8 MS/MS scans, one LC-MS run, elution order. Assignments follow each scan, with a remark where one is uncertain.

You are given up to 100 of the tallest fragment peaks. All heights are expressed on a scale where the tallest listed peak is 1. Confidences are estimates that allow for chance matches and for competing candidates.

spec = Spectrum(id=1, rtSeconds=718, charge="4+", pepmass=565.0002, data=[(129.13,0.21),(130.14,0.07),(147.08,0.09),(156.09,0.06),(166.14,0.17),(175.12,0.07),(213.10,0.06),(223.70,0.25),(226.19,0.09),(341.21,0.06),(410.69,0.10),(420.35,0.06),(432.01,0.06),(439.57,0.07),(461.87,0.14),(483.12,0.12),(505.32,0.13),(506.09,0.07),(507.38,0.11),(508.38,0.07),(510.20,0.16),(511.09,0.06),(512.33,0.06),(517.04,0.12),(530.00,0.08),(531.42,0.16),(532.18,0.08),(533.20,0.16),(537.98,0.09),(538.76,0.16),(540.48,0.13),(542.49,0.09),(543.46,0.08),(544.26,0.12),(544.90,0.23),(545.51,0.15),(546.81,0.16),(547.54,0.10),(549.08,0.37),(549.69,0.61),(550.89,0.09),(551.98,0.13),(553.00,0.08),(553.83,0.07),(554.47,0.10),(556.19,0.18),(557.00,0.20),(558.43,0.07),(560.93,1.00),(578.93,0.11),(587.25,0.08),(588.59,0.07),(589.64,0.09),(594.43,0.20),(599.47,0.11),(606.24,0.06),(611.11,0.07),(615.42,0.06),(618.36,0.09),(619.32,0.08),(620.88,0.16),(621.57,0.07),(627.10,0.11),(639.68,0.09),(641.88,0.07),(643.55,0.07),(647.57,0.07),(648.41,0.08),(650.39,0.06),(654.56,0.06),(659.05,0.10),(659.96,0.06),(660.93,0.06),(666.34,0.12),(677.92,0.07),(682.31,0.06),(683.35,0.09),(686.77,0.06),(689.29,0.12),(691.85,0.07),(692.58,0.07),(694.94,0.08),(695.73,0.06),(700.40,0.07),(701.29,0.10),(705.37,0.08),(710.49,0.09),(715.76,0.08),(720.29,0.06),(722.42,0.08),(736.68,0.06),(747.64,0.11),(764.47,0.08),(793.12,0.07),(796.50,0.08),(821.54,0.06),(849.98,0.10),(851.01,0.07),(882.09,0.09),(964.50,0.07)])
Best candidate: KPDGPGGGPGGSHM[Oxidation]GGNYGDDRR
Match confidence: high
Other possibilities: nothing close
Monoisotopic mass: 2255.9726 Da
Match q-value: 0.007
Protein's organism: Homo sapiens
Neutral mass: 2255.972 Da
Cleavage: one end was not made by the enzyme
Peak labels: y2++ (166.14), b6 (551.98), y4 (560.93), y20+++ (639.68), y14++ (747.64), y15++ (796.50)

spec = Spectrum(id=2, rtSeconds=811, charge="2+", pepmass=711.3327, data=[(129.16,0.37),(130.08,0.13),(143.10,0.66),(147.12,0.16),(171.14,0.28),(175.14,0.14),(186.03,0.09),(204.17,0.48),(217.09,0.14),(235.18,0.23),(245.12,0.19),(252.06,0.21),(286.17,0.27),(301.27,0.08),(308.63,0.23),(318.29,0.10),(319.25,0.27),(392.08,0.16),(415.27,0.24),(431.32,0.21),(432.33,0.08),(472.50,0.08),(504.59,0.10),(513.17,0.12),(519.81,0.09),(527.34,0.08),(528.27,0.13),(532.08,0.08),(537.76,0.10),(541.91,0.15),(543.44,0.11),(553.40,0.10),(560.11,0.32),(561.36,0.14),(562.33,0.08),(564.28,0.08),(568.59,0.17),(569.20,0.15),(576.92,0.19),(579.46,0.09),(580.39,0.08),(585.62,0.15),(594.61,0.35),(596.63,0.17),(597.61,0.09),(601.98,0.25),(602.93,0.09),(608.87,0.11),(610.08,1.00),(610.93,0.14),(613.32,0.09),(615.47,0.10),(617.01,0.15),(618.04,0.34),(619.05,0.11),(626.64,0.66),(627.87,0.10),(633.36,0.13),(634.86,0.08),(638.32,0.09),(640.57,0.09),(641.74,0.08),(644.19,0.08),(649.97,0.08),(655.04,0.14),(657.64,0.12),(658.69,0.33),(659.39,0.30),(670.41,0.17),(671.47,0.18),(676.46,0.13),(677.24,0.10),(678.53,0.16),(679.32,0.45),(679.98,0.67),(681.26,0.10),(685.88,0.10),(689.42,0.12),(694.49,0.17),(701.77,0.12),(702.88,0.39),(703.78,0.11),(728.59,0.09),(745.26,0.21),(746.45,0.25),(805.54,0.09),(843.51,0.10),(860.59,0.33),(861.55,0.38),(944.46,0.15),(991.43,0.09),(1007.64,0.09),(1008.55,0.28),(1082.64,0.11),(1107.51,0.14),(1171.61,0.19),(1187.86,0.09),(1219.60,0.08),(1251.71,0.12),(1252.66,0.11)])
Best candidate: AVDEM[Oxidation]NGKELN[Deamidated]GK
Match confidence: low
Other possibilities: AVDEM[Oxidation]N[Deamidated]GKELNGK, very low
The peaks do not settle the modification site.
Neutral mass: 1420.651 Da
Peak labels for the first candidate: y1-H2O (129.16), a2 (143.10), y1 (147.12), b2 (171.14), y2 (204.17), b3 (286.17), y3 (319.25), b4 (415.27), y4 (432.33), y5 (561.36), b11++ (610.08), y11++ (626.64), y6-H2O (671.47), y6 (689.42), y7 (746.45), y8-NH3 or b8-H2O (843.51), y8 (860.59), b8 (861.55), y9 (1007.64), y11 (1251.71), y11 isotope (1252.66)

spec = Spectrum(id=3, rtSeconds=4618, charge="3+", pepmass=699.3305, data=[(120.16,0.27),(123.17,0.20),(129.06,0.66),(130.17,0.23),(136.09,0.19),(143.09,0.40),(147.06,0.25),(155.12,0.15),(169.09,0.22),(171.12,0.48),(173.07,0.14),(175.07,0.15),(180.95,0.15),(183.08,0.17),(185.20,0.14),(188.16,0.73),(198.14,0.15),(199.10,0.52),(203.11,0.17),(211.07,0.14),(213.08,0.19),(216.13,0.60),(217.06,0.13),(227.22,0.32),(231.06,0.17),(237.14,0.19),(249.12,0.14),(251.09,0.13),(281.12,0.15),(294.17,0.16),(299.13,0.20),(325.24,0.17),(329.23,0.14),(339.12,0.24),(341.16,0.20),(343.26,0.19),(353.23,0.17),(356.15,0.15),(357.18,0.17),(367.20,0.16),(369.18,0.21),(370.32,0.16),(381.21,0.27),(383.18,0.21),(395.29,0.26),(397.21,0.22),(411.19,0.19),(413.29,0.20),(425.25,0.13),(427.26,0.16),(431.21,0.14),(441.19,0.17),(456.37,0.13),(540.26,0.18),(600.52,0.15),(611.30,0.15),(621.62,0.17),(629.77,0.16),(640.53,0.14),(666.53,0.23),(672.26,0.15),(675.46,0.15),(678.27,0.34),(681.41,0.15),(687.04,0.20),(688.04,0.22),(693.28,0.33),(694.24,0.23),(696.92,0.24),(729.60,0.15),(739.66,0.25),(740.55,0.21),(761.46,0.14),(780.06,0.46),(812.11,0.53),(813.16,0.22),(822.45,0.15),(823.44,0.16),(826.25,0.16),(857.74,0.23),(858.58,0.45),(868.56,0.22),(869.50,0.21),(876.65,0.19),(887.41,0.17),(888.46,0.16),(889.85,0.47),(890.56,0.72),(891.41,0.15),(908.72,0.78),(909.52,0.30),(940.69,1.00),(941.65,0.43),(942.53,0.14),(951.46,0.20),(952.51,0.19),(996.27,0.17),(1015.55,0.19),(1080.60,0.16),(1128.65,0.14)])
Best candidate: unassigned
Neutral mass: 2094.970 Da

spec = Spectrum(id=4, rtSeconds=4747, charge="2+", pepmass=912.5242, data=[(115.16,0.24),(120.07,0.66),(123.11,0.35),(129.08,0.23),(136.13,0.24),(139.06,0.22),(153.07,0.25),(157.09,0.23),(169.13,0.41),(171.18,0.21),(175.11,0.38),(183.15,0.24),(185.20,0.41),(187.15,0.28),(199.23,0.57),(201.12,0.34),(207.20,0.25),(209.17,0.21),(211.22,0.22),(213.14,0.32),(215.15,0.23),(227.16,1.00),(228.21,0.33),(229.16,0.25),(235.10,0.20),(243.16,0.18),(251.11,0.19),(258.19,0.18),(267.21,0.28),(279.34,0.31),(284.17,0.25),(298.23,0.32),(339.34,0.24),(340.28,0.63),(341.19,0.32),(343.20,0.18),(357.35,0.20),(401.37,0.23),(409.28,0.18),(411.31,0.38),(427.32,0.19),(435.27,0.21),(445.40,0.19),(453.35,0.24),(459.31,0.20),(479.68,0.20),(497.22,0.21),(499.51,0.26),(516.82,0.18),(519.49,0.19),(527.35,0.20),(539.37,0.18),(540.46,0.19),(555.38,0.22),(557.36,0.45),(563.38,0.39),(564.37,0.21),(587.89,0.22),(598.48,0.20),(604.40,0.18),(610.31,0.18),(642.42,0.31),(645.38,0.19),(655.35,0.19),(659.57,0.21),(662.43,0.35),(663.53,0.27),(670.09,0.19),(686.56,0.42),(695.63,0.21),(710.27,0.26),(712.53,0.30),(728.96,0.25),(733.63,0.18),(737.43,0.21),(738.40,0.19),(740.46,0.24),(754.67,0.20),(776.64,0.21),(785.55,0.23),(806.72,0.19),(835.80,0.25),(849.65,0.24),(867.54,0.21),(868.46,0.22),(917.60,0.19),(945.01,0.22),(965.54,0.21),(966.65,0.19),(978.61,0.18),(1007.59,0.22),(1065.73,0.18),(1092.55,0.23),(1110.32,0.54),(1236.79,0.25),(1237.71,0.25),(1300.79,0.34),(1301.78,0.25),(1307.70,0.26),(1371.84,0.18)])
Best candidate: LIILAN[Deamidated]GGPQALVQIM[Oxidation]R
Match confidence: fairly high
Other possibilities: LIILANGGPQ[Deamidated]ALVQIM[Oxidation]R, very low
The peaks do not settle the modification site.
Monoisotopic mass: 1823.0339 Da
Protein's organism: Homo sapiens
Neutral mass: 1823.034 Da
Peak labels for the first candidate: y1 (175.11), a2 (199.23), b2-H2O (209.17), b2 (227.16), b3 (340.28), y3 (435.27), b4 (453.35), y4 (563.38), y5-NH3 (645.38), y5 (662.43), y13++ (686.56), b10 (978.61), y12 (1300.79), y12 isotope (1301.78), b14-H2O or y13 (1371.84)

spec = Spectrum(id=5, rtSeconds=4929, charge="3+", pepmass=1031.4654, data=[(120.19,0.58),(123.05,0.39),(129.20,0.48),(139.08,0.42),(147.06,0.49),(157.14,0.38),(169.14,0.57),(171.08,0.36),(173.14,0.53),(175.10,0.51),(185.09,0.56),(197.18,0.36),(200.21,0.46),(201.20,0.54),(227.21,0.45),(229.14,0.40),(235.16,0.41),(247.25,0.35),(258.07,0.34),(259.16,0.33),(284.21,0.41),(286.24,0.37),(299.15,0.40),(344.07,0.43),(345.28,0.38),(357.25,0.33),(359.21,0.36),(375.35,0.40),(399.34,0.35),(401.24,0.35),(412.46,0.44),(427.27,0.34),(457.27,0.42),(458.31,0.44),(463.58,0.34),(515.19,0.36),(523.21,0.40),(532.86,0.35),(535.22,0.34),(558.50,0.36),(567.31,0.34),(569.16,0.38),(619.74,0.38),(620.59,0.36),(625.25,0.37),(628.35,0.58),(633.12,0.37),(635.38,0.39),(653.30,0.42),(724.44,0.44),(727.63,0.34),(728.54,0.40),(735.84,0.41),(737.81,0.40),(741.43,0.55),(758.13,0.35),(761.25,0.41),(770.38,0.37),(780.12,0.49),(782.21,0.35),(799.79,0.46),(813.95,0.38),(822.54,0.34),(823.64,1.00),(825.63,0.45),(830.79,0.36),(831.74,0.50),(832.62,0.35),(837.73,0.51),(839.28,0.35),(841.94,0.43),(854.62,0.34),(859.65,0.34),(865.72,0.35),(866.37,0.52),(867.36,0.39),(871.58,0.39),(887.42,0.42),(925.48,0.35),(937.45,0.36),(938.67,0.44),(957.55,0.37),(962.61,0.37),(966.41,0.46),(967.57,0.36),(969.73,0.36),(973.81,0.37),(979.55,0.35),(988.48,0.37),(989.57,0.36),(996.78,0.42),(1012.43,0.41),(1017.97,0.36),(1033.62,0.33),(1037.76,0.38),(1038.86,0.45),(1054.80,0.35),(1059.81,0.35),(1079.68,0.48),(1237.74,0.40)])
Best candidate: no confident match
Neutral mass: 3091.374 Da

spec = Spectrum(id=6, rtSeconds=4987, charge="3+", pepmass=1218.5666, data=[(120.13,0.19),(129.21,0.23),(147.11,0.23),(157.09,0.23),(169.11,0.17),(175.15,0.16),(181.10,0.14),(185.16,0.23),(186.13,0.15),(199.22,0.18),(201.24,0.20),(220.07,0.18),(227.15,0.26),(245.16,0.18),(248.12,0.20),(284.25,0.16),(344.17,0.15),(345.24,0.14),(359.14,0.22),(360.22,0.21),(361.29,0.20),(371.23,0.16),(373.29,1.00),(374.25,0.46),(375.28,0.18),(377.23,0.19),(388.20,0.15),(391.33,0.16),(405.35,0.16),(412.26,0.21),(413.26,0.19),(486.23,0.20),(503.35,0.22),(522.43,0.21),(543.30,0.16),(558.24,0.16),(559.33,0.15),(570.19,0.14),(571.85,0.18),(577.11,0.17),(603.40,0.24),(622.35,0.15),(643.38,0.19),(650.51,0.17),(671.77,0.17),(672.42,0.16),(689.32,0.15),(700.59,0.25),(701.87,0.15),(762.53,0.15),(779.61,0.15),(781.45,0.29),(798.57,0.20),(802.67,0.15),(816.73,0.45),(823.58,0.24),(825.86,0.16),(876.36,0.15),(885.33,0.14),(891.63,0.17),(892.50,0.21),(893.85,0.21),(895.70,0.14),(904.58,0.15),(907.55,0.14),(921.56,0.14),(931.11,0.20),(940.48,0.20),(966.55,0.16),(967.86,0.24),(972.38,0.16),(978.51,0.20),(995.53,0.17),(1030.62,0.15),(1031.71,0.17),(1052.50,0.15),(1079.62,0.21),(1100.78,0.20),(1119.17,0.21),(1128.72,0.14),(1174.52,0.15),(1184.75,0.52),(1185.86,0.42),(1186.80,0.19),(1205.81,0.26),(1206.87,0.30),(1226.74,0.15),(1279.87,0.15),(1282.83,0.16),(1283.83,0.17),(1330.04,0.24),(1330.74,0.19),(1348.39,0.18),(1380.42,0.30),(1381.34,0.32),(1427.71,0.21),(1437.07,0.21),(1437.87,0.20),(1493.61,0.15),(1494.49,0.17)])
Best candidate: C[Carbamidomethyl]SEGSFLLTTFPRPVTVEPM[Oxidation]DQ[Deamidated]LDDEEGLPEK
Match confidence: fairly high
Other possibilities: nothing close
Monoisotopic mass: 3652.6801 Da
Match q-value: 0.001
Protein's organism: Homo sapiens
Neutral mass: 3652.678 Da
Peak labels: immonium F (120.13), y1-H2O (129.21), y1 (147.11), a2 (220.07), b2 (248.12), b3-H2O (359.14), y3 (373.29), b3 (377.23), y4 (486.23), y5 (543.30), y6 (672.42), b7 (781.45), y14++ (816.73), b8-H2O (876.36), y16++ (931.11), b9 (995.53), y19++ (1079.62), y22++ (1279.87)

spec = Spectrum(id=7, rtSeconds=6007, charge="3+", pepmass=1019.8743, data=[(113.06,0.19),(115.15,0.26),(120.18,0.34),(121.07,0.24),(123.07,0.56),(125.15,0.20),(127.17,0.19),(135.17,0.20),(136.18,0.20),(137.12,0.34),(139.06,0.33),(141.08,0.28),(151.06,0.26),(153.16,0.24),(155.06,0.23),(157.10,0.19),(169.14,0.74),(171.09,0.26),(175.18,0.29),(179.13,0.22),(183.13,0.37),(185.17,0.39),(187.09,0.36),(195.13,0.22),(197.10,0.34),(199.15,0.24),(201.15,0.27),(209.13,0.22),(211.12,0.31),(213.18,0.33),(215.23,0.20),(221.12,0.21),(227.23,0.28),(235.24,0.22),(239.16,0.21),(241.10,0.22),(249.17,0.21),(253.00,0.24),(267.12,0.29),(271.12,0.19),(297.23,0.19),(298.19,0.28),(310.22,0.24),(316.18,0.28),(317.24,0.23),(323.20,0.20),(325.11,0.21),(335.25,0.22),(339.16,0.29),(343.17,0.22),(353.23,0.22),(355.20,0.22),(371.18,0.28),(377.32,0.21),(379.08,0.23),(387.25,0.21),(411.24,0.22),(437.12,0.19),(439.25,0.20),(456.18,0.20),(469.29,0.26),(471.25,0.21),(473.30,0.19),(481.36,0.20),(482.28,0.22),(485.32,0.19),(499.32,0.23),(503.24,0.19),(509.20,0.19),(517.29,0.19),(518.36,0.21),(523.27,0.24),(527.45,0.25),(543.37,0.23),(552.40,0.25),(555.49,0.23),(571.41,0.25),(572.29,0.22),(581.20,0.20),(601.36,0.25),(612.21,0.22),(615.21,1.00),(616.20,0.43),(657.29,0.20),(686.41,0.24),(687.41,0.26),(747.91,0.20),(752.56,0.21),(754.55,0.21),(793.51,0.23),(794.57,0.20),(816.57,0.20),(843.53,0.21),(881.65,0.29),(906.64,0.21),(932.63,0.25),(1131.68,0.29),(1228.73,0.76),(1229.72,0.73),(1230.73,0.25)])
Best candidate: GLLSQPGPSSLM[Oxidation]PVLGYDPPQLYLTQLR at M+1
Match confidence: low
Other possibilities: nothing close
Neutral mass: 3056.601 Da (M+1 peak)
Peak labels: immonium Y (136.18), b2-H2O (153.16), y1-H2O (157.10), b2 (171.09), y1 (175.18), b4-H2O (353.23), b4 (371.18), b5-H2O (481.36), b5-NH3 (482.28), b5 (499.32), y4 (517.29), y10++ (615.21), y6 (793.51), y7 (906.64), y9 (1131.68), y10 (1228.73), y10 isotope (1229.72)

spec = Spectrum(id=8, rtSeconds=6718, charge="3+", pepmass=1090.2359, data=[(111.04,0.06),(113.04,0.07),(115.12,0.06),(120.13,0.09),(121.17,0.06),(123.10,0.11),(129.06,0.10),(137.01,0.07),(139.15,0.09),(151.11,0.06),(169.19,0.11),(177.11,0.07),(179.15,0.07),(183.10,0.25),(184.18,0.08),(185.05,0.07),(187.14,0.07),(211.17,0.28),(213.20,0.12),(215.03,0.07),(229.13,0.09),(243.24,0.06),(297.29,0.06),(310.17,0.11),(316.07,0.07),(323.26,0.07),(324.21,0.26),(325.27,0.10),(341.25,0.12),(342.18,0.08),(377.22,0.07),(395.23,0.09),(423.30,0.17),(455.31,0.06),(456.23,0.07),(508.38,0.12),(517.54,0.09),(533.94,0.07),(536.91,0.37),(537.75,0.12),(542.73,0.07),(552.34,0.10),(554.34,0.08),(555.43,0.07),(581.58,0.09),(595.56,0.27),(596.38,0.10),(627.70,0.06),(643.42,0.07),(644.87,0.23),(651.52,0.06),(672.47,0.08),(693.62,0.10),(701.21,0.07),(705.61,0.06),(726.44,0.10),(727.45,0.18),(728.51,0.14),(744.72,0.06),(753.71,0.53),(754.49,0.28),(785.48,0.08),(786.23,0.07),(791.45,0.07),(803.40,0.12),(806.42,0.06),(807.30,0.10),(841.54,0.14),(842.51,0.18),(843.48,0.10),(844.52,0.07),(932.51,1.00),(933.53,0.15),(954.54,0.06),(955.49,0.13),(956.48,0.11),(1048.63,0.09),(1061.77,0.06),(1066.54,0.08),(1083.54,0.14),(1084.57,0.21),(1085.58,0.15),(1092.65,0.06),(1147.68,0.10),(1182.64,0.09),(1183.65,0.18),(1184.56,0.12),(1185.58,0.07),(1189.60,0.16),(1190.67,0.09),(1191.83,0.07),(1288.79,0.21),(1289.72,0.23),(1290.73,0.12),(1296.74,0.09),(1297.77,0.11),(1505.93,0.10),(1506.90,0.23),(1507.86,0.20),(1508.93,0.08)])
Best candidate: N[Deamidated]LEALALDLM[Oxidation]EPEQAVDLTLPKVEAMNKR
Match confidence: low
Other possibilities: nothing close
Neutral mass: 3267.686 Da
Peak labels: b2-H2O (211.17), b2 (229.13), y5++ (310.17), y9++ (536.91), b7 (726.44), b8 (841.54), b9 (954.54), b10-H2O (1083.54), b21++ (1147.68)

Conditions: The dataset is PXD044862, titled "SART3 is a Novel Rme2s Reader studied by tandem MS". Source species: Homo sapiens. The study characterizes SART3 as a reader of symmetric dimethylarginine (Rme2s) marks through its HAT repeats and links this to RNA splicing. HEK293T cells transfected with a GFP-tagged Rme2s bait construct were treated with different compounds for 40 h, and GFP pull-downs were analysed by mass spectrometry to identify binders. Proteins were cut into peptides with trypsin. Measured on Orbitrap Fusion (HCD). Fragment tolerance: 0.5 m/z.